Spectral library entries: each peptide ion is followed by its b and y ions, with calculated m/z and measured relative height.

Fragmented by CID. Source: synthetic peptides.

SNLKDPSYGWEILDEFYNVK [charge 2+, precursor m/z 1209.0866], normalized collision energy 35
360.224 (20) (y3)
443.261 (40) (b4)
523.287 (80) (y4)
558.288 (509) (b5)
574.772 (20) (b10 2+)
635.322 (40) (y10 2+)
639.293 (20) (b11 2+)
655.341 (50) (b6)
670.356 (90) (y5)
695.836 (20) (b12 2+)
728.361 (30) (y11 2+)
742.373 (30) (b7)
752.378 (30) (b13 2+)
756.872 (20) (y12 2+)
799.398 (390) (y6)
809.891 (20) (b14 2+)
838.404 (20) (y13 2+)
874.412 (30) (b15 2+)
881.920 (20) (y14 2+)
905.436 (180) (b8)
914.425 (240) (y7)
930.446 (80) (y15 2+)
947.947 (60) (b16 2+)
962.458 (100) (b9)
987.960 (30) (y16 2+)
1027.510 (280) (y8)
1029.478 (40) (b17 2+)
1052.007 (250) (y17 2+)
1086.500 (60) (b18 2+)
1108.549 (210) (y18 2+)
1136.034 (170) (b19 2+)
1140.594 (290) (y9)
1148.537 (210) (b10)
1165.571 (260) (y19 2+)
1269.636 (180) (y10)
1277.580 (120) (b11)
1390.664 (190) (b12)
1455.715 (100) (y11)
1503.748 (130) (b13)
1512.737 (340) (y12)
1618.775 (230) (b14)
1675.800 (100) (y13)
1747.817 (90) (b15)
1762.832 (60) (y14)
1859.885 (999) (y15)
1894.886 (80) (b16)
1974.912 (270) (y16)

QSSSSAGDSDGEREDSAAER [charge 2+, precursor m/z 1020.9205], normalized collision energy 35
533.268 (606) (y5)
560.255 (571) (y10 2+)
648.295 (107) (y6)
661.284 (999) (y12 2+)
720.279 (143) (b8)
747.309 (36) (y14 2+)
869.343 (71) (b18 2+)
913.375 (107) (y18 2+)
922.338 (143) (b10)
933.438 (107) (y8)
956.891 (36) (y19 2+)
1119.503 (678) (y10)
1321.562 (285) (y12)
1508.573 (214) (b15)

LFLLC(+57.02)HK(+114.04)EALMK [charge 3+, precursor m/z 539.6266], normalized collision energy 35
261.160 (80) (b2)
374.244 (20) (b3)
485.761 (20) (y7 2+)
513.781 (10) (b7 2+)
565.776 (70) (y8 2+)
622.318 (100) (y9 2+)
670.363 (10) (b10 2+)
678.860 (999) (y10 2+)
735.883 (20) (b11 2+)
752.394 (100) (y11 2+)

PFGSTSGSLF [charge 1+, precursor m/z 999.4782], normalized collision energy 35
302.150 (158) (b3)
366.202 (35) (y3)
389.182 (158) (b4)
423.224 (35) (y4)
490.230 (123) (b5)
510.256 (53) (y5)
577.262 (123) (b6)
611.304 (158) (y6)
634.283 (88) (b7)
698.336 (53) (y7)
721.315 (245) (b8)
755.357 (140) (y8)
834.399 (999) (b9)
902.425 (105) (y9)

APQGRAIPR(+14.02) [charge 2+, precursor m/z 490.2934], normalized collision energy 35
169.097 (50) (b2)
189.135 (220) (y1)
255.643 (30) (b5 2+)
286.187 (509) (y2)
297.156 (30) (b3)
313.708 (30) (y5 2+)
342.219 (110) (y6 2+)
347.703 (20) (b7 2+)
354.177 (40) (b4)
396.230 (50) (b8 2+)
399.271 (140) (y3)
406.248 (160) (y7 2+)
454.775 (240) (y8 2+)
470.309 (430) (y4)
510.278 (150) (b5)
581.315 (100) (b6)
626.410 (10) (y5)
683.431 (40) (y6)
694.399 (999) (b7)
791.452 (190) (b8)
811.490 (20) (y7)

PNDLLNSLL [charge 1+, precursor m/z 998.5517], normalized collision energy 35
327.130 (450) (b3)
440.214 (383) (b4)
553.298 (583) (b5)
559.345 (83) (y5)
667.341 (616) (b6)
672.429 (50) (y6)
754.373 (433) (b7)
787.456 (117) (y7)
867.457 (999) (b8)

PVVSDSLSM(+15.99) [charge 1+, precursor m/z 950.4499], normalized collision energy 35
296.197 (100) (b3)
366.169 (30) (y3)
383.229 (140) (b4)
453.201 (140) (y4)
498.256 (749) (b5)
568.228 (100) (y5)
585.288 (569) (b6)
655.260 (789) (y6)
698.372 (959) (b7)
754.329 (529) (y7)
785.404 (999) (b8)

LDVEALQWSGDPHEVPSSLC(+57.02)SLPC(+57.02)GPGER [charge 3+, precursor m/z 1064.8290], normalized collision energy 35
458.236 (20) (y4)
515.257 (40) (y5)
528.266 (50) (b5)
623.289 (30) (y11 2+)
641.350 (80) (b6)
675.288 (20) (y6)
724.844 (10) (b13 2+)
758.848 (360) (y14 2+)
769.409 (100) (b7)
772.341 (919) (y7)
789.365 (20) (b14 2+)
808.382 (30) (y15 2+)
838.899 (50) (b15 2+)
872.903 (10) (y16 2+)
885.425 (70) (y8)
887.426 (30) (b16 2+)
930.942 (30) (b17 2+)
941.433 (40) (y17 2+)
955.488 (160) (b8)
972.457 (130) (y9)
974.458 (40) (b18 2+)
989.959 (999) (y18 2+)
1031.000 (40) (b19 2+)
1042.520 (100) (b9)
1047.473 (100) (y19 2+)
1099.542 (30) (b10)
1111.015 (90) (b20 2+)
1119.499 (420) (y21 2+)
1132.487 (130) (y10)
1154.531 (70) (b21 2+)
1211.073 (509) (b22 2+)
1212.539 (430) (y22 2+)
1214.569 (230) (b11)
1245.571 (50) (y11)
1259.600 (40) (b23 2+)
1276.568 (240) (y23 2+)
1332.604 (40) (y12)
1333.110 (230) (y24 2+)
1339.615 (40) (b24 2+)
1368.126 (10) (b25 2+)
1368.629 (150) (y25 2+)
1419.635 (20) (y13)
1433.150 (30) (y26 2+)
1448.680 (20) (b13)
1482.684 (20) (y27 2+)
1509.684 (20) (b28 2+)
1516.688 (200) (y14)
1577.723 (10) (b14)
1615.757 (30) (y15)
1676.792 (180) (b15)
1744.799 (20) (y16)
1978.911 (20) (y18)

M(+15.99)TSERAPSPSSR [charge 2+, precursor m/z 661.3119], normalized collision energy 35
249.090 (36) (b2)
262.151 (36) (y2)
351.182 (18) (y7 2+)
429.233 (999) (y8 2+)
446.236 (218) (y4)
465.165 (18) (b4)
493.754 (54) (y9 2+)
530.740 (36) (b10 2+)
533.268 (36) (y5)
537.270 (73) (y10 2+)
574.256 (18) (b11 2+)
587.794 (127) (y11 2+)
621.266 (545) (b5)
692.303 (145) (b6)
701.358 (545) (y7)
857.459 (54) (y8)
876.388 (291) (b8)
1060.473 (54) (b10)
1147.505 (400) (b11)

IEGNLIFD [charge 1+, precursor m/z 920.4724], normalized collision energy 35
394.197 (10) (y3)
414.198 (103) (b4)
507.281 (21) (y4)
527.282 (371) (b5)
621.324 (21) (y5)
640.366 (999) (b6)
678.346 (93) (y6)
787.435 (391) (b7)
807.388 (31) (y7)

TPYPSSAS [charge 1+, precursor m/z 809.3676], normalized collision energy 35
264.119 (20) (y3)
351.151 (10) (y4)
362.171 (70) (b3)
448.204 (999) (y5)
459.224 (20) (b4)
546.256 (70) (b5)
611.267 (749) (y6)
633.288 (90) (b6)
704.325 (250) (b7)
708.320 (60) (y7)

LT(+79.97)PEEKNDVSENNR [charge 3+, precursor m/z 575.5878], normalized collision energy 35
295.105 (200) (b2)
310.143 (20) (y5 2+)
359.678 (20) (y6 2+)
403.205 (40) (y3)
446.694 (10) (b7 2+)
504.208 (210) (b8 2+)
521.201 (30) (b4)
532.247 (80) (y4)
538.260 (30) (y9 2+)
553.742 (80) (b9 2+)
602.781 (60) (y10 2+)
619.279 (490) (y5)
650.243 (20) (b5)
667.303 (20) (y11 2+)
715.829 (999) (y12 2+)
718.348 (40) (y6)
806.336 (20) (y13 2+)
833.375 (10) (y7)
1007.408 (20) (b8)
1106.477 (10) (b9)

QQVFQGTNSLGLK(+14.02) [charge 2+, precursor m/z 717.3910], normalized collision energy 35
257.124 (40) (b2)
274.213 (20) (y2)
331.234 (120) (y3)
356.193 (60) (b3)
444.318 (50) (y4)
466.264 (40) (y9 2+)
503.261 (70) (b4)
531.350 (170) (y5)
539.798 (230) (y10 2+)
589.332 (90) (y11 2+)
631.320 (60) (b5)
645.393 (170) (y6)
653.362 (50) (y12 2+)
688.341 (110) (b6)
746.441 (100) (y7)
789.389 (30) (b7)
803.462 (999) (y8)
903.432 (20) (b8)
931.521 (450) (y9)
990.464 (10) (b9)
1078.589 (410) (y10)
1103.548 (20) (b10)
1160.569 (10) (b11)
1177.658 (180) (y11)
1273.654 (20) (b12)